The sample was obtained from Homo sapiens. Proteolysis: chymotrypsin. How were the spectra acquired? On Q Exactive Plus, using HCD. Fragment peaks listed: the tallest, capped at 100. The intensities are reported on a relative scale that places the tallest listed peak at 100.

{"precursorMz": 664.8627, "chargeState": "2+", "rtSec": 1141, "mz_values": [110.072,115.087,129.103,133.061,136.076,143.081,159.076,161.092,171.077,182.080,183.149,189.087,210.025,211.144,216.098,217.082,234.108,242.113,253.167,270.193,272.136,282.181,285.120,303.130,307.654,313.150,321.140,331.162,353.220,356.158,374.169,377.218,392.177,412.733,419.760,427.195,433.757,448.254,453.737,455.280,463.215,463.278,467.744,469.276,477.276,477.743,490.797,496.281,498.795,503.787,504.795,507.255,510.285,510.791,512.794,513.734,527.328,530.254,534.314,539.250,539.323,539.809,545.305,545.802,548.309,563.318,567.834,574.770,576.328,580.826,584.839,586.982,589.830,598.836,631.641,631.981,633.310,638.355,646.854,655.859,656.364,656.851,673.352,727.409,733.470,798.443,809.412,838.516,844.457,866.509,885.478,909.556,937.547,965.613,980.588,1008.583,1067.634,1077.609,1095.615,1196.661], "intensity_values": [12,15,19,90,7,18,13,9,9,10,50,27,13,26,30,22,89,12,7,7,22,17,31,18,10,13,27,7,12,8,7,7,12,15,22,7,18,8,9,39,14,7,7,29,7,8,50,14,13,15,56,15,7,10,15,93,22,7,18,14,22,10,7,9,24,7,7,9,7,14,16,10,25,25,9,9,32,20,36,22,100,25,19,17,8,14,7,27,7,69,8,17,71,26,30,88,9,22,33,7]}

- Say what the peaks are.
  133.06 [y(1)] | 234.11 [y(2)] | 321.14 [y(3)] | 392.18 [y(4)] | 463.22 [y(5)] | 673.35 [y(7)] | 270.19 [b(2)] | 527.33 [b(4)] | 377.22 [b(6)++] | 866.51 [b(7)] | 433.76 [b(7)++] | 937.55 [b(8)] | 469.28 [b(8)++] | 1008.58 [b(9)] | 504.80 [b(9)++] | 1095.62 [b(10)] | 548.31 [b(10)++] | 1196.66 [b(11)] | 598.84 [b(11)++] | 216.10 [y(2)-H2O] | 217.08 [y(2)-NH3] | 303.13 [y(3)-H2O] | 374.17 [y(4)-H2O] | 253.17 [b(2)-NH3] | 638.36 [b(5)-H2O] | 496.28 [b(9)-NH3++] | 1077.61 [b(10)-H2O] | 589.83 [b(11)-H2O++] | 838.52 [a(7)] | 909.56 [a(8)] | 980.59 [a(9)] | 655.86 [precursor-H2O++] | 115.09 [internal AA-CO] | 143.08 [internal AA] | 159.08 [internal AS] | 161.09 [internal ST-CO] | 171.08 [internal ST-H2O] | 183.15 [internal PI-CO] | 189.09 [internal ST] | 211.14 [internal PI] | 282.18 [internal PIA] | 331.16 [internal AAST] | 353.22 [internal PIAA]

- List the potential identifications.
  IREKEPIAASTN [99%]

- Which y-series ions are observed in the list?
  y1, y2, y3, y4, y5 and y7.